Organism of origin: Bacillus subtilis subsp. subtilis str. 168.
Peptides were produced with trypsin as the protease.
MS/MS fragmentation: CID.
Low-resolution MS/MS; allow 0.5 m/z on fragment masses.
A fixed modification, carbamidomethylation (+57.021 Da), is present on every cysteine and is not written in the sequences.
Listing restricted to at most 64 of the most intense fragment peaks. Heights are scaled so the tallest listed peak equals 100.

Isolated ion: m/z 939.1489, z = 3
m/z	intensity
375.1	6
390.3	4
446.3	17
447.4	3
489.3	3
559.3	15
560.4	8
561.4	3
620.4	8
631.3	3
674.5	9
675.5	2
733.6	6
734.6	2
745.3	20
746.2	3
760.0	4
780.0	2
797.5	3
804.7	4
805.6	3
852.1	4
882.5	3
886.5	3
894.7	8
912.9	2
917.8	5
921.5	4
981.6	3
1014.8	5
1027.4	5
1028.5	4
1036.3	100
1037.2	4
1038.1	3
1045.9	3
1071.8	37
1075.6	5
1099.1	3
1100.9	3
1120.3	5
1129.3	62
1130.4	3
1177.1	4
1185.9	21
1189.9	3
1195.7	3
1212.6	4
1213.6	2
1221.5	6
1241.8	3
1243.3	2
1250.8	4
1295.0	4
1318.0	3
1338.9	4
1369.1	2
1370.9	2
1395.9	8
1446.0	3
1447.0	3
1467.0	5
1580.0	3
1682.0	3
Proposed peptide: (+43.01)-ALFALDAPVSGGDIGAQNGTLAIMVGGEK - 0.90
Molecular formula: C122H199N33O41S
Error: +0.9 ppm
Backbone bonds with an ion: 15 of 28
From protein: Uncharacterized oxidoreductase YkwC (ykwC, O34948)
Ion assignments: y(4) at 390.3, y(5) at 489.3, y(6) at 620.4, y(7) at 733.6, y(8) at 804.7, y(11) at 1075.6, y(15) at 1446.0, y(16)^2 at 780.0, y(19)^2 at 894.7, y(22)^2 at 1036.3, y(23)^2 at 1071.8, y(24)^2 at 1129.3, y(25)^2 at 1185.9, y(26)^2 at 1221.5, y(27)^2 at 1295.0, b(3) at 375.1, b(4) at 446.3, b(5) at 559.3, b(6) at 674.5, b(7) at 745.3, b(4)+i at 447.4, b(6)+i at 675.5, y(7)+i at 734.6, b(7)+i at 746.2, y(15)+i at 1447.0